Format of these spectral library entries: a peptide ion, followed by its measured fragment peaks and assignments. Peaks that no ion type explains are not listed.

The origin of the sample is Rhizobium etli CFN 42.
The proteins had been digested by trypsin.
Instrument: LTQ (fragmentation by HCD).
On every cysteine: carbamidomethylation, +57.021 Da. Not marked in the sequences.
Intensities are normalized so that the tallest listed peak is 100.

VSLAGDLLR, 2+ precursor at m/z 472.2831
157.13: 35 internal-LA-28
158.09: 5 y(1)-17
159.11: 24 a(2)
169.10: 5 b(2)-18
173.13: 15 internal-SL-28
175.12: 50 y(1)
185.13: 25 internal-LA
187.11: 22 b(2)
201.12: 16 internal-SL
271.18: 6 y(2)-17
282.18: 24 b(3)-18
300.19: 6 b(3)
401.29: 20 y(3)
516.32: 29 y(4)
573.34: 67 y(5)
644.37: 100 y(6)
757.46: 63 y(7)
826.48: 6 y(8)-18
844.49: 62 y(8)
Confidence: near certain

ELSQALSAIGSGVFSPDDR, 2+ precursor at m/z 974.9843
175.12: 26 y(1)
215.14: 10 a(2)
216.10: 11 internal-SQ
243.13: 8 b(2)
287.14: 11 internal-SQA
290.15: 29 y(2)
311.17: 4 internal-LSQ-18
312.16: 5 b(3)-18
329.18: 6 internal-LSQ
400.22: 7 internal-LSQA
440.21: 10 b(4)-18
458.23: 4 b(4)
485.20: 5 y(4)-17
502.23: 19 y(4)
511.25: 23 b(5)-18
529.26: 13 b(5)
589.26: 20 y(5)
624.34: 6 b(6)-18
642.35: 5 b(6)
711.37: 4 b(7)-18
736.33: 17 y(6)
782.41: 8 b(8)-18
800.42: 6 b(8)
835.40: 5 y(7)
892.42: 17 y(8)
979.45: 19 y(9)
1036.47: 100 y(10)
1149.56: 47 y(11)
1220.59: 38 y(12)
1307.63: 71 y(13)
1420.71: 29 y(14)
Confidence: near certain